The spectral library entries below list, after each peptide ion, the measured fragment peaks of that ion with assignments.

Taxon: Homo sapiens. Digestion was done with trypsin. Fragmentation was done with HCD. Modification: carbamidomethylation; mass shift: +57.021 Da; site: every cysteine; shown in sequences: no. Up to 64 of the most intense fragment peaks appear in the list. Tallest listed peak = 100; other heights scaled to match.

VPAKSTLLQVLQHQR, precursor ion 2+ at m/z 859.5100
120.082 8%
129.103 52%
136.077 7%
169.135 22% [a2]
175.120 14% [y1]
197.130 24% [b2]
200.140 11% [AK internal]
208.526 8%
230.610 9%
268.167 14% [b3]
297.194 53% [PAK internal]
303.179 14% [y2]
376.152 13%
396.261 15% [b4]
440.238 11% [y3]
503.259 11%
568.301 48% [y4]
674.222 10%
681.383 22% [y5]
697.427 20% [b7]
725.933 39% [y12 2+]
780.458 23% [y6]
801.948 11%
809.977 100% [y14 2+]
811.503 11%
850.996 39% [p-NH3 2+]
908.510 52% [y7]
1021.593 68% [y8]
1037.646 14% [b10]
1134.677 43% [y9]
1235.727 46% [y10]
1322.778 94%
Estimated confidence: near certain, 99%